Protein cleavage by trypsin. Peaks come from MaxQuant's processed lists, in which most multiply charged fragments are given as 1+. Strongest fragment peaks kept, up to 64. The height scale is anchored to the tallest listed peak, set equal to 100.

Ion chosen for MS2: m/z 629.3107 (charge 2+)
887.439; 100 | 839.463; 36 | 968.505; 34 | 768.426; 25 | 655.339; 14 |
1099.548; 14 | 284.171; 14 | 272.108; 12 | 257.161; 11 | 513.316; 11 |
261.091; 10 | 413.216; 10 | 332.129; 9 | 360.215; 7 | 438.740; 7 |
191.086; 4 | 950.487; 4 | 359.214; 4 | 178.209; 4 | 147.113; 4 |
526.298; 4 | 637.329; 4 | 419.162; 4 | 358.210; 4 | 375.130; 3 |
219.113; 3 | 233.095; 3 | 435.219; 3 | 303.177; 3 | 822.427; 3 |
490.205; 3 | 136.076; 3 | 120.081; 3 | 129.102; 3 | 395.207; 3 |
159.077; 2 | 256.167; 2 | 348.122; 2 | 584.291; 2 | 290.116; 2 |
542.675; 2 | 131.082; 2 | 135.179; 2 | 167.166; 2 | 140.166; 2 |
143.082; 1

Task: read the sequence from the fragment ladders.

With m/z 629.3107 and charge 2+, the precursor has a neutral mass of 1256.607 Da.

Take water plus a proton (19.018) as the start and read the y series from the C-terminus:
y1 147.113: +128.095 = K
y2 284.171: +137.058 = H
y3 413.216: +129.045 = E
y4 526.298: +113.082 = L/I
y5 655.339: +129.041 = E
y6 768.426: +113.087 = L/I
y7 839.463: +71.037 = A
y8 968.505: +129.042 = E
y9 1099.548: +131.043 = M
Subtracting the last y ion from MH+: 158.07 = possibly A + S, or G + T (order not shown)

b ions, from the N-terminus, starting at a proton (1.007):
b2 159.077: +158.070 = possibly A + S, or G + T (order not shown)
b3 290.116: +131.039 = M
b4 419.162: +129.046 = E
b5 490.205: +71.043 = A

What the steps support is {158.070}MEALELEHK; they leave the rest open. L stands for leucine or isoleucine, which have the same mass.

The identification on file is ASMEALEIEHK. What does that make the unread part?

158.070 Da is AS, whose residues add up to 158.069.
The peptide's calculated mass is 1256.607 Da.

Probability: 0.99
Identified fragments: 839.463: y7 | 968.505: y8 | 768.426: y6 | 655.339: y5 | 1099.548: y9 | 284.171: y2 | 272.108: b3-H2O | 261.091: ME internal | 413.216: y3 | 332.129: MEA internal | 950.487: y8-H2O | 147.113: y1 | 526.298: y4 | 637.329: y5-H2O | 419.162: b4 | 233.095: ME-CO internal | 822.427: y7-NH3 | 490.205: b5 | 129.102: y1-H2O | 395.207: y3-H2O | 159.077: b2 | 348.122: SME internal | 290.116: b3 | 131.082: a2